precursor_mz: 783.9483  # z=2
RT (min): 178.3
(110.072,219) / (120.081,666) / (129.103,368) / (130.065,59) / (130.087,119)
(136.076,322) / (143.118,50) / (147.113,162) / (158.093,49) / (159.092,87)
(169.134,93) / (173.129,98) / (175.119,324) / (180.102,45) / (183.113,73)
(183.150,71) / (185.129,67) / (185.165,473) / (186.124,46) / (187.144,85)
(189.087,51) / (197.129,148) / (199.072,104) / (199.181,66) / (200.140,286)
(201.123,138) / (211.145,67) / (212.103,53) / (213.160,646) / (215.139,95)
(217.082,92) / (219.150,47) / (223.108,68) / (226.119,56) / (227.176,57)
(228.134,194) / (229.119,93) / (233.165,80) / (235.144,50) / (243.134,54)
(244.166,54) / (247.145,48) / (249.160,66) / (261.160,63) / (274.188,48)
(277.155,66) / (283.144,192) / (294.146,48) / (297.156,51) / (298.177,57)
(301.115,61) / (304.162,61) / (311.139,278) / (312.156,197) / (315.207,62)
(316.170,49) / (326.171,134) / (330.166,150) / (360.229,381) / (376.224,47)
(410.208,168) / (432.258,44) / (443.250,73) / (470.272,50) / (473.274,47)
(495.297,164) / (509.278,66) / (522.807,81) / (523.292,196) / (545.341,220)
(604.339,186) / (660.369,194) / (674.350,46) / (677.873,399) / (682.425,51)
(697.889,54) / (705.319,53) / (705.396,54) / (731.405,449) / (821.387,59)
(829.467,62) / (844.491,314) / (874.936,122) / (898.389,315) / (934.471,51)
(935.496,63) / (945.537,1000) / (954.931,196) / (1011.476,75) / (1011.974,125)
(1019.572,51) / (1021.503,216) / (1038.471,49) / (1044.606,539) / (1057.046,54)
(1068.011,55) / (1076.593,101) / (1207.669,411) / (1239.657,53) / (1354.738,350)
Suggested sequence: LVFYVTLADIKER [99%]
Modifications: none; Intensity explained: 62%; Bonds covered: 11 of 12; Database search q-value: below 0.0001; Precursor neutral mass: 1565.882 Da; Order not fixed by the main ion series: L1-V2
Fragment assignments: 120.081 is Imm-F; 136.076 is Imm-Y; 158.093 is y1-NH3; 173.129 is internal-VT-CO; 175.119 is y1; 183.113 is internal-VT-H2O; 185.129 is internal-LA; 185.165 is a2; 187.144 is internal-TL-CO; 197.129 is internal-TL-H2O; 201.123 is internal-VT; 213.160 is b2; 215.139 is internal-TL; 219.150 is internal-VF-CO; 229.119 is internal-DI; 247.145 is internal-VF; 283.144 is internal-FY-CO; 304.162 is y2; 311.139 is internal-FY; 360.229 is b3; 410.208 is internal-VFY; 432.258 is y3; 473.274 is y8^2; 495.297 is a4; 509.278 is internal-VFYV; 522.807 is y9^2; 523.292 is b4; 545.341 is y4; 604.339 is y10^2; 660.369 is y5; 677.873 is y11^2; 705.396 is b6-H2O; 731.405 is y6; 844.491 is y7; 945.537 is y8; 1044.606 is y9; 1207.669 is y10; 1354.738 is y11

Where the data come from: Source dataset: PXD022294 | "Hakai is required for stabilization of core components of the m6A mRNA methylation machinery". The sample material stems from Drosophila melanogaster. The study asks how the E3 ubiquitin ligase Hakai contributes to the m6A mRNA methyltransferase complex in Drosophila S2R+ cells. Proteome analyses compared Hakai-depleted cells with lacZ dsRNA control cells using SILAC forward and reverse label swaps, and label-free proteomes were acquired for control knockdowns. The proteins had been digested by trypsin. How were the spectra acquired? On Q Exactive Plus, using HCD.